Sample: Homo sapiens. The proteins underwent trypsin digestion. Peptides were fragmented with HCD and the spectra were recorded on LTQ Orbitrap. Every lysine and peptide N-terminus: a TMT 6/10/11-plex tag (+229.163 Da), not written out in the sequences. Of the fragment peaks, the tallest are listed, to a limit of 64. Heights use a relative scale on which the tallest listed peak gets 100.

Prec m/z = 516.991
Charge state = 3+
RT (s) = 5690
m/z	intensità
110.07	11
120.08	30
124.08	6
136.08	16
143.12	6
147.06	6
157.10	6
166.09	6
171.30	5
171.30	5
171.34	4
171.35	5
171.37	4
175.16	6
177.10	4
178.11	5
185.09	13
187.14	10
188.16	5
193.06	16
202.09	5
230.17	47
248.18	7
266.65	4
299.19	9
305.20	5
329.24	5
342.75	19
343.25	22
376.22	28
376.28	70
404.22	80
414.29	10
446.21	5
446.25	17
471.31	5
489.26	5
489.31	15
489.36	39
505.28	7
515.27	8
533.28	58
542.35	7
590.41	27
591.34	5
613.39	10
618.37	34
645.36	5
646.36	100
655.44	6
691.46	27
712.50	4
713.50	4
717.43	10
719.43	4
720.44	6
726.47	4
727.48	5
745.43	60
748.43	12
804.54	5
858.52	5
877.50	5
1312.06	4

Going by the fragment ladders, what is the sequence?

A neutral mass of 1547.951 Da follows from the precursor at m/z 516.991 with charge 3+.

y ions in order from the C-terminus, measured from water plus a proton (19.018):
y1 376.28: +357.26 = K(+229.16)
y2 489.36: +113.08 = L/I
y3 590.41: +101.05 = T
y4 691.46: +101.05 = T
y5 804.54: +113.08 = L/I
Last y ion to MH+: 744.42 = a gap, not read here

With a proton (1.007) as the starting point, the b ladder from the N-terminus reads:
b2 446.25: +445.24 = a gap (could be C + L/I, or D + T, or E + S, after taking off the terminal +229.16, in either order)
b3 533.28: +87.03 = S
b4 646.36: +113.08 = L/I
b5 745.43: +99.07 = V
b6 858.52: +113.09 = L/I

The steps fix [gap 445.24]SLVLTTLK, where a mass stands for residues that they leave open. Read L as L or I.

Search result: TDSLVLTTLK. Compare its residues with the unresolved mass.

(tmt)-TD weighs 445.238, for the gap of 445.24.
Calculated mass 1547.954 Da; observed 1547.951 Da.

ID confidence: almost certain, 99%
Ion assignments:
tag ion: 230.17
y1+: 376.28
b2+: 446.25
y2+: 489.36
a3+: 505.28
b3-H2O+: 515.27
b3+: 533.28
y3+: 590.41
a4+: 618.37
b4+: 646.36
y4+: 691.46
a5+: 717.43
b5+: 745.43
y5+: 804.54
b6+: 858.52